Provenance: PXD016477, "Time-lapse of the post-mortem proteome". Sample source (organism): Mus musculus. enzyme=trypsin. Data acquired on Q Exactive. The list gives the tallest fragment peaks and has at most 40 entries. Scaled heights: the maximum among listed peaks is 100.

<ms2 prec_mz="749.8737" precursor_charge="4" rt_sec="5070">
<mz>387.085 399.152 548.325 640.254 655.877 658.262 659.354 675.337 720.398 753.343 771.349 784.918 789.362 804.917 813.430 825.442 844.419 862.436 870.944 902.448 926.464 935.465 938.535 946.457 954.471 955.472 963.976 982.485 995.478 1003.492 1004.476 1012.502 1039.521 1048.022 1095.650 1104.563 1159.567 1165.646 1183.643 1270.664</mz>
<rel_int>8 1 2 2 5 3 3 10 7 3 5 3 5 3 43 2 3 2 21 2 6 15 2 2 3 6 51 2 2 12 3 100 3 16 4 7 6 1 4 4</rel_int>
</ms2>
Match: LSDDGTSLLAPGEDGEEQNIIFRHNIR [fairly high]
Mods: none
Elemental formula: C127H202N38O46
Calculated monoisotopic mass: 2995.4635 Da
Mass error: +0.7 ppm
Share of listed intensity explained: 85%
Protein: Tenascin-N (Tnn, Q80Z71)
Protein positions: 65-91
Organism: Mus musculus
Precursor neutral mass: 2995.466 Da
Order taken from the database: L1-L8, Q18-R27
Peak assignments: internal PGED (399.15) | y(10)++ (655.88) | y(17)+++ (675.34) | y(11)++ (720.40) | b(8)-H2O (771.35) | y(12)++ (784.92) | b(8) (789.36) | y(13)-NH3++ (804.92) | y(13)++ (813.43) | y(6)-NH3 (825.44) | y(14)-NH3++ (862.44) | y(14)++ (870.94) | b(9) (902.45) | y(15)-H2O++ (926.46) | y(15)++ (935.47) | y(7)-NH3 (938.54) | b(10)-H2O (955.47) | y(16)++ (963.98) | y(17)-H2O++ (1003.49) | y(17)++ (1012.50) | y(18)++ (1048.02) | y(19)++ (1104.56)